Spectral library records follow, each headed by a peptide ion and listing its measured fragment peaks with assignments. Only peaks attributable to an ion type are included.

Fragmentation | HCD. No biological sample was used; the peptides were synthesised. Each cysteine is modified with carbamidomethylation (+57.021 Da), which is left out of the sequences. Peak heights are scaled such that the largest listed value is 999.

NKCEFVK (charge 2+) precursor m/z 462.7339
120.0809/215 <imm. F>;
129.1021/456 <y1-H2O>;
130.0864/166 <y1-NH3>;
147.1128/439 <y1>;
219.1499/60 <internal FV-CO>;
225.1343/45 <b2-H2O>;
226.1184/233 <b2-NH3>;
243.1439/70 <b2>;
246.1788/117 <y2>;
247.1417/40 <internal FV>;
290.0800/55 <internal CE>;
393.2490/94 <y3>;
397.1995/59 <y6-NH3++>;
403.1698/51 <b3>;
405.7119/518 <y6++>;
437.1481/122 <internal CEF>;
453.7340/60 <parent-H2O++>;
454.2206/897 <parent-NH3++>;
522.2914/72 <y4>;
532.2180/52 <b4>;
536.2169/70 <internal CEFV>;
664.3111/42 <y5-H2O>;
679.2902/122 <b5>;
682.3217/999 <y5>;
761.3300/75 <b6-NH3>;
778.3488/217 <b6>;
810.4255/84 <y6>
Match confidence: secure

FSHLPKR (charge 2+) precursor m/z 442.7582
110.0713/285 <imm. H>;
112.0871/23 <imm. R-NH3>;
120.0806/230 <imm. F>;
175.1192/345 <y1>;
207.1124/144 <a2>;
223.1545/137 <internal HL-CO>;
225.0972/136 <internal SH>;
226.1533/108 <internal PK>;
235.1052/59 <b2>;
251.1502/232 <internal HL>;
325.7076/711 <y5++>;
338.1806/70 <internal SHL>;
354.1542/202 <b3-H2O>;
369.2250/429 <y6++>;
372.1669/326 <b3>;
383.2415/65 <y3-NH3>;
400.2666/999 <y3>;
485.2537/77 <b4>;
496.3253/41 <y4-NH3>;
513.3509/639 <y4>;
650.4076/224 <y5>;
737.4431/114 <y6>
Match confidence: secure